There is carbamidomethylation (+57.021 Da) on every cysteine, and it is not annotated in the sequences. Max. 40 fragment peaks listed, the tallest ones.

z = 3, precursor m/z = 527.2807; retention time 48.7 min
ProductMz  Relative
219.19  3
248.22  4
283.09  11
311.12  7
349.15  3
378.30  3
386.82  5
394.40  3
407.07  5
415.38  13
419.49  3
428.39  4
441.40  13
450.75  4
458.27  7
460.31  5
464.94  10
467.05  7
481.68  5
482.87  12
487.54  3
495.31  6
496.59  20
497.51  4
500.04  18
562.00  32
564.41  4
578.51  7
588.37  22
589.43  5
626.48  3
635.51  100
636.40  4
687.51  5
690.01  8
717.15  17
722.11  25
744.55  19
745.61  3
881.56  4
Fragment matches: y2 +TK (248.22) | y4 +VI (460.31) | y6 +AG (588.37) | y7 +V (687.51) | y8 +G (744.55) | y9 +H (881.56) | y9 2+ (441.40) | y11 2+ +IQ (562.00) | y12 2+ +F (635.51) | y13 2+ +Y (717.15) | b2 +M(ox)Y (311.12) | b3 +F (458.27) | a2 (283.09) | b8 2+ or y10-H2O 2+ (496.59) | y6 isotope (589.43) | y8 isotope (745.61)
ID: M(ox)YFIQHGVAGVITK
Match confidence: 99%
Modifications: oxidation on M1; Molecular formula: C73H114N18O19S; Residues the ladder does not order: I4-Q5, A9-G10, V11-I12, T13-K14

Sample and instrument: The study's record names Mus musculus and Rattus norvegicus. Sample details: material: brain membrane fraction; treatment: affinity purification with anti-TAFA2; method: Orbitrap Elite, CID top10. Proteins were cut into peptides with trypsin. Fragmentation method: CID. Fragments were measured at unit resolution, so match them within 0.5 m/z.